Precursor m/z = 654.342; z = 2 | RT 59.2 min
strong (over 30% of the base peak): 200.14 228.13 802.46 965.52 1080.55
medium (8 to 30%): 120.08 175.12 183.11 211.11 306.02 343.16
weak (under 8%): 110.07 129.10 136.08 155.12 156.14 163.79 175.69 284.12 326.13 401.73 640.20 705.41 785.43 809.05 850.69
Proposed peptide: NLDYPFGNVLR (confidence 99%)
Elemental formula: C60H90N16O17; Explained intensity: 85%; Backbone bonds with an ion: 5 of 10; Precursor neutral mass: 1306.669 Da; Residues whose order the peaks leave open: N1-L2, F6-L10
Assignments: {"immonium F": 120.08, "immonium Y": 136.08, "y1": 175.12, "a2": 200.14, "b2-NH3": 211.11, "b2": 228.13, "b3-NH3": 326.13, "b3": 343.16, "y7²⁺": 401.73, "y6": 705.41, "y7-NH3": 785.43, "y7": 802.46, "y8": 965.52, "y9": 1080.55}

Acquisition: The sample was obtained from Homo sapiens. The protease used was trypsin. Recorded on Q Exactive HF.